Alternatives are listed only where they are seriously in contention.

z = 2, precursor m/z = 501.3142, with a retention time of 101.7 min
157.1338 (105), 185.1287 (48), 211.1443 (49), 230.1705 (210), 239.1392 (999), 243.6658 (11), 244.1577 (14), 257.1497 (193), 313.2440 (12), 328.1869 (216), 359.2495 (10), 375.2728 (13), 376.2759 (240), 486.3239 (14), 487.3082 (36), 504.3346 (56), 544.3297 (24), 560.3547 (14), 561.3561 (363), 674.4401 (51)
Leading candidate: [+42.0106]-TIAIGQK[+229.1629]
Match probability: 0.99
Could also be: n/a
Elemental formula: C42[13C]4H81N10[15N]O13
Calculated mass: 1000.6120 Da
Mass error: +1.9 ppm
Explained intensity: 96%
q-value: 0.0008
Protein match: Photosystem II D2 protein (psbD, Q4G395)
Location: 2-8
Measured neutral mass: 1000.614 Da
Order not shown by the fragments: T1-I2
Peak assignments:
b_2-H2O: 239.1392
y_3: 561.3561
y_1: 376.2759
b_3: 328.1869
tag ion: 230.1705
b_2: 257.1497
IA-CO internal: 157.1338
y_2: 504.3346
y_4: 674.4401
IA internal: 185.1287
y_2-NH3: 487.3082
y_3-NH3: 544.3297
y_2-H2O: 486.3239
y_1-NH3: 359.2495

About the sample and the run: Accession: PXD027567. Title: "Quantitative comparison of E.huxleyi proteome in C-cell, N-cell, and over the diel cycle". The sample was prepared from Emiliania huxleyi. The proteins had been digested by trypsin. Instrument: Q Exactive HF, HCD.